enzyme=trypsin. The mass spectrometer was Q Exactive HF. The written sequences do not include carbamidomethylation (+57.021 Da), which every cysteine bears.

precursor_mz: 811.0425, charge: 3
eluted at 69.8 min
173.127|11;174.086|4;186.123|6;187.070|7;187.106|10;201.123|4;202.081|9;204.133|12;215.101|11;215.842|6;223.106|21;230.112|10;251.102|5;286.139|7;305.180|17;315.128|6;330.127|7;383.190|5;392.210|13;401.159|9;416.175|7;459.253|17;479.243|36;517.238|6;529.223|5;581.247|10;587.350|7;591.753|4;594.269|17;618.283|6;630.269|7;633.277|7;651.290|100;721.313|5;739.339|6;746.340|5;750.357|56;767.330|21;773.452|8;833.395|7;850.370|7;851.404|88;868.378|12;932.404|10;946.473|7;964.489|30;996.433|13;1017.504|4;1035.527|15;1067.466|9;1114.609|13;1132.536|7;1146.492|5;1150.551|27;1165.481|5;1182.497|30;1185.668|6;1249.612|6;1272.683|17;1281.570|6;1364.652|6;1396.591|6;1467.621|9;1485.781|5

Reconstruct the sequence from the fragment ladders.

A neutral mass of 2430.106 Da follows from the precursor at m/z 811.0425 with charge 3+.

We read the y series from the C-terminus, starting from water plus a proton (19.018):
y2 204.133: +185.115 = maybe G + K; order not shown
y3 305.180: +101.047 = T
y4 392.210: +87.030 = S
y5 479.243: +87.033 = S
y6 594.269: +115.026 = D
y7 651.290: +57.021 = G
y8 750.357: +99.067 = V
y9 851.404: +101.047 = T
y10 964.489: +113.085 = L/I
y11 1035.527: +71.038 = A
y12 1150.551: +115.024 = D
y13 1249.612: +99.061 = V
y14 1364.652: +115.040 = D
From the final y ion to the whole peptide (MH+): 1066.46 = residues not identified by this step

b-ion series, N-terminus onward, starting at 1.007 (a proton):
b2 251.102: +250.095 = maybe S + Y; order not shown
b? 581.247: +330.145 = residues not identified by this step
b? 767.330: +186.083 = W
b? 868.378: +101.048 = T
b? 996.433: +128.055 = Q
b? 1067.466: +71.033 = A
b? 1182.497: +115.031 = D
b? 1281.570: +99.073 = V
b? 1396.591: +115.021 = D
b? 1467.621: +71.030 = A

Result: <250.095><330.145>WTQADVDALTVGDSST<185.115>, incomplete where a mass is shown. L is written for L/I.

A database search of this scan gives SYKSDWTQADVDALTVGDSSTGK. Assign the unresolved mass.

SY accounts for the 250.095 gap (calc. 250.095).
KSD accounts for the 330.145 gap (calc. 330.154).
GK accounts for the 185.115 gap (calc. 185.116).
Whole peptide: calculated 2430.119 Da, measured 2430.106.

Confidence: 0.90
Marked peaks: int(TV-CO) (173.127) | y2-H2O (186.123) | int(AD) (187.070) | y2-NH3 (187.106) | int(TV) (201.123) | y2 (204.133) | int(DV) (215.101) | a2 (223.106) | int(TQ) (230.112) | b2 (251.102) | int(ADV) (286.139) | y3 (305.180) | int(QAD) (315.128) | int(DVD) (330.127) | y4 (392.210) | int(TQAD) (416.175) | y5 (479.243) | int(KSDW) (517.238) | b5 (581.247) | b10^2+ (591.753) | y6 (594.269) | y7-H2O (633.277) | y7 (651.290) | a6 (739.339) | y8 (750.357) | b6 (767.330) | y9-H2O (833.395) | b7-H2O (850.370) | y9 (851.404) | b7 (868.378) | y10-H2O (946.473) | y10 (964.489) | b8 (996.433) | y11 (1035.527) | b9 (1067.466) | y12-H2O (1132.536) | y12 (1150.551) | b10-NH3 (1165.481) | b10 (1182.497) | y13 (1249.612) | b11 (1281.570) | y14 (1364.652) | b12 (1396.591) | b13 (1467.621)